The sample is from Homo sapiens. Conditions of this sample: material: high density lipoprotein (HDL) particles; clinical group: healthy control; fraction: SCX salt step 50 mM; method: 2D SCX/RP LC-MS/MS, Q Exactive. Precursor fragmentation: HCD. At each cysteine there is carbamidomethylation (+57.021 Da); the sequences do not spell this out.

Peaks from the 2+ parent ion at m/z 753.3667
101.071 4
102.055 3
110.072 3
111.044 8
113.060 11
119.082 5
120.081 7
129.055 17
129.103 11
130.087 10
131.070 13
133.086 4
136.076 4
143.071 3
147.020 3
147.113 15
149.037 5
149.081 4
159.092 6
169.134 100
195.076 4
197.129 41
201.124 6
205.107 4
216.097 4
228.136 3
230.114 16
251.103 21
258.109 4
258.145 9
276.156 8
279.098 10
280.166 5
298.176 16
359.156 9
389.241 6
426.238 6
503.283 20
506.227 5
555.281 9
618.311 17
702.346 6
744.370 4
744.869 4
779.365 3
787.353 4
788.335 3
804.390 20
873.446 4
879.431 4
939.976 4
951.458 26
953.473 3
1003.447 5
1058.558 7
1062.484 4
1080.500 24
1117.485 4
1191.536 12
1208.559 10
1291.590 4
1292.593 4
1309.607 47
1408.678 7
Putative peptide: PVTQEFWDNLEK, secure
Modifications: none
Theoretical neutral mass: 1504.7198 Da
Precursor mass error: -0.6 ppm
Explained intensity: 75%
Species: Homo sapiens
Observed mass: 1504.719 Da
Peak annotations:
- immonium Q, 101.071
- immonium E, 102.055
- immonium F, 120.081
- y1-H2O, 129.103
- y1-NH3, 130.087
- y1, 147.113
- immonium W, 159.092
- a2, 169.134
- b2, 197.129
- internal VT, 201.124
- internal NL, 228.136
- internal TQ, 230.114
- internal QE, 258.109
- y2-H2O, 258.145
- y2, 276.156
- b3-H2O, 280.166
- b3, 298.176
- internal TQE, 359.156
- y3, 389.241
- b4, 426.238
- y4, 503.283
- internal TQEF, 506.227
- b5, 555.281
- y5, 618.311
- b6, 702.346
- y6, 804.390
- y7, 951.458
- b8, 1003.447
- y8-H2O, 1062.484
- y8, 1080.500
- y9-NH3, 1191.536
- y9, 1208.559
- y10-H2O, 1291.590
- y10-NH3, 1292.593
- y10, 1309.607
- y11, 1408.678